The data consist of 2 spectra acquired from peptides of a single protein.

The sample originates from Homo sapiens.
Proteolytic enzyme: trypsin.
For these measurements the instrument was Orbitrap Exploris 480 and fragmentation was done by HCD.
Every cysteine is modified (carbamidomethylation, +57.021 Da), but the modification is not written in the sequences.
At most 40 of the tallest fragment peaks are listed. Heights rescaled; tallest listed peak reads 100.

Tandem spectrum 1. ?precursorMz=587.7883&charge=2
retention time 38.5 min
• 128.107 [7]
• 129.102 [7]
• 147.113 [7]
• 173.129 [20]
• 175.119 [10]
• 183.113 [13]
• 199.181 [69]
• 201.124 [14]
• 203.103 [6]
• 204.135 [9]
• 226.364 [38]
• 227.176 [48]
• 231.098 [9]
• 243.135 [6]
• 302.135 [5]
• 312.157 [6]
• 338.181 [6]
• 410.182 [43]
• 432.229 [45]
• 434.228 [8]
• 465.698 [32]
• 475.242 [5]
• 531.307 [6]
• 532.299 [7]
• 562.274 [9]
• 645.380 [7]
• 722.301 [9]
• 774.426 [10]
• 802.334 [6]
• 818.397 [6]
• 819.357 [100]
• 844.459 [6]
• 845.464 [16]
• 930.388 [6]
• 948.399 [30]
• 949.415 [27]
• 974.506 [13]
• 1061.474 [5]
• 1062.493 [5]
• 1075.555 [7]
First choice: LLEPCSHYR
Match probability: 0.99
Assigned peaks: [(175.119, "y1+"), (338.181, "y2+"), (475.242, "y3+"), (562.274, "y4+"), (722.301, "y5+"), (819.357, "y6+"), (410.182, "y6++"), (948.399, "y7+"), (1061.474, "y8+"), (227.176, "b2+"), (802.334, "y6-NH3+"), (930.388, "y7-H2O+"), (465.698, "y7-H2O++"), (199.181, "a2+"), (243.135, "internal LE")]

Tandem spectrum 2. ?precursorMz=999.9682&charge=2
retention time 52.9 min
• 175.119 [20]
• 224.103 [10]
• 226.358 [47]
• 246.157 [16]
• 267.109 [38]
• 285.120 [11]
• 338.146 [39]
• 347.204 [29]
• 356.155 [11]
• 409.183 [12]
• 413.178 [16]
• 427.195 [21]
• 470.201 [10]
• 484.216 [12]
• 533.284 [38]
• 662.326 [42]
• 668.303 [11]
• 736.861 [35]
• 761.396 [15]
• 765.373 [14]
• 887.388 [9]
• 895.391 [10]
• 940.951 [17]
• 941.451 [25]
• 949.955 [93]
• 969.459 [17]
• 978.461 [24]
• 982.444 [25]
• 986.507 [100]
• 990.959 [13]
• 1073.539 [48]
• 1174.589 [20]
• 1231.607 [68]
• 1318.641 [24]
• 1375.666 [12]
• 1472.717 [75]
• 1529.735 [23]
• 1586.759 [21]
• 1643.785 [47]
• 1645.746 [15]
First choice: (+43.01)-GPSAGGGPGSGTSPQVEWTAR
Match probability: 0.85
Close rivals: other 0.15
Assigned peaks: [(175.119, "y1+"), (246.157, "y2+"), (347.204, "y3+"), (533.284, "y4+"), (662.326, "y5+"), (761.396, "y6+"), (986.507, "y8+"), (1073.539, "y9+"), (1174.589, "y10+"), (1231.607, "y11+"), (1318.641, "y12+"), (1375.666, "y13+"), (1472.717, "y14+"), (736.861, "y14++"), (1529.735, "y15+"), (765.373, "y15++"), (1586.759, "y16+"), (1643.785, "y17+"), (949.955, "y20++"), (285.120, "b3+"), (356.155, "b4+"), (413.178, "b5+"), (470.201, "b6+"), (940.951, "y20-H2O++"), (941.451, "y20-NH3++"), (267.109, "b3-H2O+"), (338.146, "b4-H2O+"), (990.959, "prec-H2O++"), (427.195, "internal PSAGGG")]

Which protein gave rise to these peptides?
Myosin-14 (MYH14, Q7Z406).